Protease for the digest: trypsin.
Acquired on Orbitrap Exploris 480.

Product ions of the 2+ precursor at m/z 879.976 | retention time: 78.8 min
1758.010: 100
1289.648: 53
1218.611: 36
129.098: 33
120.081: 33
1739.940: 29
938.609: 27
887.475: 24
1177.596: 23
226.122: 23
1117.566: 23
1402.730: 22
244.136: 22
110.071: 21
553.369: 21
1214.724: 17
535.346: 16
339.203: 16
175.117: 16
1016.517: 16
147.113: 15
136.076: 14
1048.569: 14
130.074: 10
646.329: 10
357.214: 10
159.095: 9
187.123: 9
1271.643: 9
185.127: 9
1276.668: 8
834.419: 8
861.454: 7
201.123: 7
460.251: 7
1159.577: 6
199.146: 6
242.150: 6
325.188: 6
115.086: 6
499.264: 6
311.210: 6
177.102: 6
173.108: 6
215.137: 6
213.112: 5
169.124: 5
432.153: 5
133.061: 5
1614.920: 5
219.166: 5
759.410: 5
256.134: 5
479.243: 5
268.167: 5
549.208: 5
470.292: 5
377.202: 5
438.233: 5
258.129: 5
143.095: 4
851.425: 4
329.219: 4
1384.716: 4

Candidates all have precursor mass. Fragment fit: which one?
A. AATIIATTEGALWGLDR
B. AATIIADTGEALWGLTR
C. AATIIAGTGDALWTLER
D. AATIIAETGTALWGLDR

A, which is AATIIATTEGALWGLDR. A count of matched b and y ions gives 12 for A, 6 for B, 6 for C and 9 for D.

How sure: almost certain
Peak identities: 175.12 -> y1 | 460.25 -> y4 | 646.33 -> y5 | 759.41 -> y6 | 887.48 -> y8 | 1016.52 -> y9 | 1117.57 -> y10 | 1218.61 -> y11 | 1289.65 -> y12 | 1402.73 -> y13 | 357.21 -> b4 | 470.29 -> b5 | 1271.64 -> y12-H2O | 1384.72 -> y13-H2O | 226.12 -> b3-H2O | 339.20 -> b4-H2O | 115.09 -> a2 | 329.22 -> a4 | 242.15 -> internal GAL